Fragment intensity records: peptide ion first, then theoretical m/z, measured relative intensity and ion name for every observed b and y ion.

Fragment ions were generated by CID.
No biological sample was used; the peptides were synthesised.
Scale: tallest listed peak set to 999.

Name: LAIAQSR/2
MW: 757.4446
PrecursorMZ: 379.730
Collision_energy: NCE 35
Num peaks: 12
175.12 20 y1
185.13 470 b2
262.15 60 y2
287.67 350 y5²⁺
298.21 160 b3
323.19 10 y6²⁺
369.25 80 b4
390.21 180 y3
461.25 539 y4
497.31 30 b5
574.33 999 y5
645.37 80 y6

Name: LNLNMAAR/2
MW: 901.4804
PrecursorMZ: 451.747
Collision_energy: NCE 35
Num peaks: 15
175.12 110 y1
228.13 589 b2
246.16 140 y2
281.64 10 y5²⁺
317.19 330 y3
338.18 70 y6²⁺
341.22 200 b3
395.21 120 y7²⁺
455.26 20 b4
562.28 629 y5
586.30 100 b5
657.34 50 b6
675.36 999 y6
728.38 30 b7
789.40 140 y7

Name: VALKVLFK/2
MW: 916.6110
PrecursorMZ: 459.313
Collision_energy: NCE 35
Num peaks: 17
147.11 90 y1
171.11 200 b2
284.20 50 b3
294.18 160 y2
312.73 10 b6²⁺
317.72 20 y5²⁺
374.26 699 y6²⁺
407.27 120 y3
409.78 999 y7²⁺
412.29 50 b4
506.33 310 y4
511.36 90 b5
624.44 160 b6
634.43 370 y5
747.51 709 y6
771.51 270 b7
818.55 170 y7

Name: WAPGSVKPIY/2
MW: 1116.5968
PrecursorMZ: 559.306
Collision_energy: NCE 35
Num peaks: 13
182.08 20 y1
258.12 160 b2
392.22 30 y3
430.75 999 y8²⁺
468.77 20 b9²⁺
520.31 20 y4
598.30 20 b6
619.38 10 y5
706.41 10 y6
726.39 20 b7
763.43 20 y7
860.49 470 y8
936.53 40 b9

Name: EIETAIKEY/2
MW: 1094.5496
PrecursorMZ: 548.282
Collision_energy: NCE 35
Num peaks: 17
182.08 130 y1
243.13 60 b2
311.12 70 y2
312.17 10 y5²⁺
372.18 40 b3
393.22 10 b7²⁺
427.22 40 y7²⁺
439.22 999 y3
457.75 30 b8²⁺
473.22 20 b4
552.30 30 y4
623.34 180 y5
657.35 140 b6
724.39 240 y6
785.44 50 b7
853.43 200 y7
914.48 170 b8

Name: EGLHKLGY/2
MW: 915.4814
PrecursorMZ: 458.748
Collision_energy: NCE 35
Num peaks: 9
182.08 333 y1
239.10 333 y2
309.17 833 y5²⁺
365.72 333 y6²⁺
368.21 500 b7²⁺
394.23 999 y7²⁺
480.28 999 y4
617.34 666 y5
735.41 333 b7

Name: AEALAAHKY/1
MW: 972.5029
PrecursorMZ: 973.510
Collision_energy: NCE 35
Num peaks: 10
310.18 20 y2
447.24 130 y3
456.25 20 b5
518.27 60 y4
527.28 50 b6
589.31 40 y5
664.34 589 b7
702.39 40 y6
773.43 170 y7
792.44 999 b8

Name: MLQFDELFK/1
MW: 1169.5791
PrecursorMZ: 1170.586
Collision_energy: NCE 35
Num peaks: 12
373.19 250 b3
407.27 280 y3
520.26 270 b4
536.31 709 y4
635.29 260 b5
651.33 330 y5
764.33 559 b6
798.40 689 y6
877.41 999 b7
926.46 340 y7
1024.48 879 b8
1039.55 130 y8